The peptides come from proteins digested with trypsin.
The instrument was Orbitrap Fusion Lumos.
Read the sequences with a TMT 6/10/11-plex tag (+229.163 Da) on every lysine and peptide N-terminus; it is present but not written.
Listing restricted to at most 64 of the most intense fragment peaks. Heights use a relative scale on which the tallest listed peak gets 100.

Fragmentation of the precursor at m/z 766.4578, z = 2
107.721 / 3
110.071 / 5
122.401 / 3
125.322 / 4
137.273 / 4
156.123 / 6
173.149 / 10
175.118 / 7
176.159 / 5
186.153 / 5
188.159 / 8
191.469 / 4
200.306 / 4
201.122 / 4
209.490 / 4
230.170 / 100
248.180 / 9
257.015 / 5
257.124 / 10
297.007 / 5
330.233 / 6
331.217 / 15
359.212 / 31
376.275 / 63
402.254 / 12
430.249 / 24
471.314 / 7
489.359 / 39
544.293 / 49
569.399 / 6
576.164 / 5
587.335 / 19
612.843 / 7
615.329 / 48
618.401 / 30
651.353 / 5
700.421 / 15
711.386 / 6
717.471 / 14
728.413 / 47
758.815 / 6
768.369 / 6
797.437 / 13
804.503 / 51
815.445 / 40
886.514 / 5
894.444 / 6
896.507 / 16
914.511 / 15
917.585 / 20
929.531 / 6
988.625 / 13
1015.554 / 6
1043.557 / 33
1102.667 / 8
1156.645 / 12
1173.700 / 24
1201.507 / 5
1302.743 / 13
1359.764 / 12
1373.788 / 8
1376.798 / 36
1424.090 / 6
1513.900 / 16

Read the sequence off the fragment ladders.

Precursor: m/z 766.4578; charge: 2+; neutral mass: 1530.901 Da.

y ladder from the C-terminus, baseline water + proton = 19.018:
y1 376.275: +357.257 = K(+229.16)
y2 489.359: +113.084 = L/I
y3 618.401: +129.042 = E
y4 717.471: +99.070 = V
y5 804.503: +87.032 = S
y6 917.585: +113.082 = L/I
y7 988.625: +71.040 = A
y8 1102.667: +114.042 = N
y9 1173.700: +71.033 = A
MH+ exceeds the last y ion by 358.21, corresponding to E with the terminal +229.16

b fragments, read from the N-terminus, starting with one proton (1.007):
b1 359.212: +358.205 = E with the terminal +229.16
b2 430.249: +71.037 = A
b3 544.293: +114.044 = N
b4 615.329: +71.036 = A
b5 728.413: +113.084 = L/I
b6 815.445: +87.032 = S
b7 914.511: +99.066 = V
b8 1043.557: +129.046 = E
b9 1156.645: +113.088 = L/I
From the final b ion to the whole peptide (MH+ minus water): 357.25 = K(+229.16)

The peptide EANAISVELK is the match, with a theoretical mass of 1530.902 Da. Caveat: nothing in these steps tells L from I.

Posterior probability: 0.99
Fragment ions: 201.122 int(IS); 230.170 tag ion; 257.124 int(ANA); 331.217 a1; 359.212 b1; 376.275 y1; 402.254 a2; 430.249 b2; 489.359 y2; 544.293 b3; 587.335 a4; 615.329 b4; 618.401 y3; 700.421 a5; 711.386 b5-17; 717.471 y4; 728.413 b5; 797.437 b6-18; 804.503 y5; 815.445 b6; 886.514 a7; 896.507 b7-18; 914.511 b7; 917.585 y6; 988.625 y7; 1043.557 b8; 1102.667 y8; 1156.645 b9; 1173.700 y9